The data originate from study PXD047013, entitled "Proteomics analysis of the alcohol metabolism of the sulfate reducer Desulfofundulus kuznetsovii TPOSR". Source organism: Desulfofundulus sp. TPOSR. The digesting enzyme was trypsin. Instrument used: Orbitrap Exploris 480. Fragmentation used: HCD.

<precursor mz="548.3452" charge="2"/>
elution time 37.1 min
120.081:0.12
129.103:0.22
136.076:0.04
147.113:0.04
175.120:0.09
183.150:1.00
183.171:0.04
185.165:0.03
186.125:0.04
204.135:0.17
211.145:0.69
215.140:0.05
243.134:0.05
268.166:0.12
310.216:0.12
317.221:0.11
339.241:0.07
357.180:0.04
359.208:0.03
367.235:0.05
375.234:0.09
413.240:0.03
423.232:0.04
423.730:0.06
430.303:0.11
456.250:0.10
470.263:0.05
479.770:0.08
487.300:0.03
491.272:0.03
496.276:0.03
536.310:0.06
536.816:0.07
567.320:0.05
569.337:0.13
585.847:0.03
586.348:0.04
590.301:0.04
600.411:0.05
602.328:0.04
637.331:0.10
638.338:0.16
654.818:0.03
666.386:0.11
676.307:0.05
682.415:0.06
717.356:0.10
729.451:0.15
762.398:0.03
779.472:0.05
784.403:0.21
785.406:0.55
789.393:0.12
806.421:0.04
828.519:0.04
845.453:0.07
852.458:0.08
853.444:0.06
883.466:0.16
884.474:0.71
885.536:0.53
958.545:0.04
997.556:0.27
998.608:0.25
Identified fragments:
y1 +K: 147.113
y2 +G: 204.135
y3 +I: 317.221
y4 +I: 430.303
y6 +AV: 600.411
y7 +E: 729.451
y8 +V: 828.519
y9 +G: 885.536
b2 +PL: 211.145
b3 +G: 268.166
b4 +V: 367.235
b5 +E: 496.276
b6 +A: 567.320
b7 +V: 666.386
b8 +I: 779.472
y1-H2O: 129.103
y2-H2O: 186.125
a2: 183.150
a4: 339.241
int GVEA: 357.180
int EAVI: 413.240
Proposed peptides:
* PLGVEAVIIGK - very strong
Modified residues: none; Monoisotopic mass: 1094.6699 Da; Matched intensity: 45%; Cleavages seen: 9 of 10; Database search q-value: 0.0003; Protein: 1-(5-phosphoribosyl)-5-[(5-phosphoribosylamino)methylideneamino] imidazole-4-carboxamide isomerase (hisA, A0A1M6IUJ5)